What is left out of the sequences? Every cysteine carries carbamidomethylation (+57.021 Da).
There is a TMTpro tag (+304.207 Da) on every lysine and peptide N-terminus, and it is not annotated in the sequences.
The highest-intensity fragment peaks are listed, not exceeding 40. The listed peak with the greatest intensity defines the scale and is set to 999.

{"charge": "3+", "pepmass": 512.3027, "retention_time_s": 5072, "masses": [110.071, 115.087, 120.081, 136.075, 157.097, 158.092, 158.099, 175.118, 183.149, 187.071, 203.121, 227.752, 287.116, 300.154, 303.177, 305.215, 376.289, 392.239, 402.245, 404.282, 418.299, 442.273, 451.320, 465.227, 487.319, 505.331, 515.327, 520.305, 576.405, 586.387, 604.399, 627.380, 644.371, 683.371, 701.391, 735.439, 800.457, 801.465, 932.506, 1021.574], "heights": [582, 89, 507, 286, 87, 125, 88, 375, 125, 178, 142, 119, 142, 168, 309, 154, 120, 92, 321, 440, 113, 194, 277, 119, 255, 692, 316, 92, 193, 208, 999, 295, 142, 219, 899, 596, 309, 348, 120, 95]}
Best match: VTVMVGELVGAR (prob. 99%)
Mods: only the fixed ones; Chemical formula: C61[13C]7H120N16[15N]2O19S; Theoretical neutral mass: 1533.8873 Da; Bond coverage: 10 of 11; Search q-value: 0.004; Source protein: Nucleolar protein 58 (NOP58, Q9Y2X3); Species: Homo sapiens
Assignments: b3+ = 604.399; y7+ = 701.391; b2+ = 505.331; b4+ = 735.439; b1+ = 404.282; y1+ = 175.118; y4+ = 402.245; y5+ = 515.327; y8+ = 800.457; y3+ = 303.177; b2-H2O+ = 487.319; b3-H2O+ = 586.387; a3+ = 576.405; internal-GE = 187.071; internal-GEL = 300.154; tag ion = 305.215; y6+ = 644.371; y1-NH3+ = 158.092; a1+ = 376.289; internal-VG = 157.097

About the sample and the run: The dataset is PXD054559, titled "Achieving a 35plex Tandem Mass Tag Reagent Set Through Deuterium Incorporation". The sample under study is from Homo sapiens. Sample details: material: cells. enzyme=trypsin. Spectra were acquired by HCD fragmentation.